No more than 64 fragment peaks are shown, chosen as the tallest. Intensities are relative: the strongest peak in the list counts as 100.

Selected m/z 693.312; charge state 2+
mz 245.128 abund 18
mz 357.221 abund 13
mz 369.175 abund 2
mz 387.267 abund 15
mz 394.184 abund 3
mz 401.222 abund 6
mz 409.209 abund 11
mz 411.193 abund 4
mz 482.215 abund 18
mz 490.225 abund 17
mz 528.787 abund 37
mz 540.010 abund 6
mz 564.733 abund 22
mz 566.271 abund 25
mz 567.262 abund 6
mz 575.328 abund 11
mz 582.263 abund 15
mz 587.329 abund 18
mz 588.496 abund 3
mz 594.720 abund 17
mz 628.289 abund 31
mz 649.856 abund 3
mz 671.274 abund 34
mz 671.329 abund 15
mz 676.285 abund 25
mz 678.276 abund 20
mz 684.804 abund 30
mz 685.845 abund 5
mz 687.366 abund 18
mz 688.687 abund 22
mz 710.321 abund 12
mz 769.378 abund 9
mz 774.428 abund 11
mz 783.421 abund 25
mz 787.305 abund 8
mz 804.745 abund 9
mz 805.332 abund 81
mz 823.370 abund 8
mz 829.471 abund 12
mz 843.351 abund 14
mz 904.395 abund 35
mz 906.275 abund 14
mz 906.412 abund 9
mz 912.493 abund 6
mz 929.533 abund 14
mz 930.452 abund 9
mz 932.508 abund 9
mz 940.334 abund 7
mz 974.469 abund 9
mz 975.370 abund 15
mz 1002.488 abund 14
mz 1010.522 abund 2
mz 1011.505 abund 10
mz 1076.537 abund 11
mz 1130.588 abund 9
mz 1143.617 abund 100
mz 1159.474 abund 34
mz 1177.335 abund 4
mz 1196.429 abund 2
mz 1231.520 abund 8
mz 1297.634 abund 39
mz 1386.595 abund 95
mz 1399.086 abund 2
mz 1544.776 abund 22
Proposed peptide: [-17.0265]-QLDAAVEADAEDR
Certainty: good
Mods: cyclisation to pyroglutamate on the N-terminus; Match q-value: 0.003; Protein's organism: Periconia digitata; Residues the ladder does not order: Q1-A4, A8-D9, A10-R13
Labelled peaks:
y4: 490.225
y6: 676.285
y7: 805.332
y8: 904.395
b4: 411.193
b5: 482.215
prec-NH3++: 684.804

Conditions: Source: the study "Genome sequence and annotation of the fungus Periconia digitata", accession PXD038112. In terms of species, the sample is from Periconia digitata. The enzyme used for digestion was trypsin. Instrument = timsTOF Pro.